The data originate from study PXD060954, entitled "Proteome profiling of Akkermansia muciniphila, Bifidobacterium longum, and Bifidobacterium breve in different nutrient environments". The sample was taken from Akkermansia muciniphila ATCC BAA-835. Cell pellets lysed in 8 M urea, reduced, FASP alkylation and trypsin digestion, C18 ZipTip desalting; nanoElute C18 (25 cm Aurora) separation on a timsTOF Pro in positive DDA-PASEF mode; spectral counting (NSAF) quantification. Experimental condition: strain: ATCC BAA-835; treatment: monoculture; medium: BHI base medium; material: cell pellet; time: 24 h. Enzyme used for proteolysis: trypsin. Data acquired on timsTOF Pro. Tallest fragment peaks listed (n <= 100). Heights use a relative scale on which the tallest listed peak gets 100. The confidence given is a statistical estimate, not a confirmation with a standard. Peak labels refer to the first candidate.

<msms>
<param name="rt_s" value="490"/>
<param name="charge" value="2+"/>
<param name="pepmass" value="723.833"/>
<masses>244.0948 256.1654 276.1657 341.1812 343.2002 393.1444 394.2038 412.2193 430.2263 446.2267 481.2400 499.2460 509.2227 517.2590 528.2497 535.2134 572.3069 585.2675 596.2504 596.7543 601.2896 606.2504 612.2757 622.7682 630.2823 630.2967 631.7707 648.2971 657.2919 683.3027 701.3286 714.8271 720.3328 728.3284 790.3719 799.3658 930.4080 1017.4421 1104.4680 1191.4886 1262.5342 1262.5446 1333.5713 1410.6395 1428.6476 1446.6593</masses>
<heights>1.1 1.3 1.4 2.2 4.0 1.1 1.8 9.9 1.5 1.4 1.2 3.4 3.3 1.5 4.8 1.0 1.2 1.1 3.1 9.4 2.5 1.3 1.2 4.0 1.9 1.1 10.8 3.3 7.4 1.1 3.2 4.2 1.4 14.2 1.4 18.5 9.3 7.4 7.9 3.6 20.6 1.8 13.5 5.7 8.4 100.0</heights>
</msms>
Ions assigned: b3 256.1654, y2 276.1657, b4 343.2002, int SSSM 393.1444, b5-18 412.2193, b5 430.2263, b6-18 499.2460, y9(2+) 509.2227, b6 517.2590, y4 528.2497, y11(2+) 596.2504, y12-18(2+) 622.7682, b7-18 630.2823, y12(2+) 631.7707, b7 648.2971, y5 657.2919, b8-18 701.3286, precursor-18(2+) 714.8271, y6 728.3284, b9 790.3719, y7 799.3658, y8 930.4080, y9 1017.4421, y10 1104.4680, y11 1191.4886, y12 1262.5446, y13 1333.5713, precursor 1446.6593
First choice: LAASSSMAAEDHTR (high)
Mods: none; Chemical formula: C57H95N19O23S; Calculated mass: 1445.6569 Da; Matched intensity: 80%; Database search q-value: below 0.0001; Protein match: Uncharacterized protein (Amuc_1717, B2UMH9); Taxon: Akkermansia muciniphila; Order taken from the database: D11-H12, T13-R14